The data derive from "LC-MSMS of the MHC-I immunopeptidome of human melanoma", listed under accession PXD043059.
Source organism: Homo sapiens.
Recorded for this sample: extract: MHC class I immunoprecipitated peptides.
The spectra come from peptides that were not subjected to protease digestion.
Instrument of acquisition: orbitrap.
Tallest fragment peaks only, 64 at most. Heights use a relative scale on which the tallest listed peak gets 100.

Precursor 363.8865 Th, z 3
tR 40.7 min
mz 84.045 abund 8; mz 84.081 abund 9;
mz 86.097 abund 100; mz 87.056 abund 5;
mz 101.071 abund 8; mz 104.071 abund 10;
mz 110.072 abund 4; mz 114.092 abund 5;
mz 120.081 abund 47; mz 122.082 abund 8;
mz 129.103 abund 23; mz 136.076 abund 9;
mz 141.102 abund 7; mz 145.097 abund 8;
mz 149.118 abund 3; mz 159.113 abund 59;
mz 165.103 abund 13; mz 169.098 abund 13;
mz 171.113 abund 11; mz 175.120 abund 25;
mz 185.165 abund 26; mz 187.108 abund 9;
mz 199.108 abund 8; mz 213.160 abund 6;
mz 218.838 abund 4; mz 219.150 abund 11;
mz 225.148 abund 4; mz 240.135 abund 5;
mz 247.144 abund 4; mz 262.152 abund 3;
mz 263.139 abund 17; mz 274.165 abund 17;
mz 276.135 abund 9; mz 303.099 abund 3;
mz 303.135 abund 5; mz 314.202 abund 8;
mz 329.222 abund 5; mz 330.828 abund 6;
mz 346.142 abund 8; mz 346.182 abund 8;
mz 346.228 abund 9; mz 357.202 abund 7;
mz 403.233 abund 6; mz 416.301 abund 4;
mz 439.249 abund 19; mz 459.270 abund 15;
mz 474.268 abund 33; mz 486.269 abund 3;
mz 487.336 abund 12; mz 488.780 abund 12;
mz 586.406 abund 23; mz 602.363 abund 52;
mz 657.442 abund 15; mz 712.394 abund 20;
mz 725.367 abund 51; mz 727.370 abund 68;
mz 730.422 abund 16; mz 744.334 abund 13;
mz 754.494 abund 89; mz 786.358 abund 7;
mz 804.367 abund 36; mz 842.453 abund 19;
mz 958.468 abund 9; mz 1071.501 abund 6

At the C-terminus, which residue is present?
The residue is arginine (R).

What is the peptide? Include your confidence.
IVFQKAVER - 99%

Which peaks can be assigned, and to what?
175.120 → y1
403.233 → y3
474.268 → y4
602.363 → y5
730.422 → y6
439.249 → y7^2
488.780 → y8^2
213.160 → b2
357.202 → y6-NH3^2
185.165 → a2
84.045 → immonium E-H2O
84.081 → immonium K-NH3
86.097 → immonium L/I
101.071 → immonium Q
120.081 → immonium F

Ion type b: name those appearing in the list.
b2.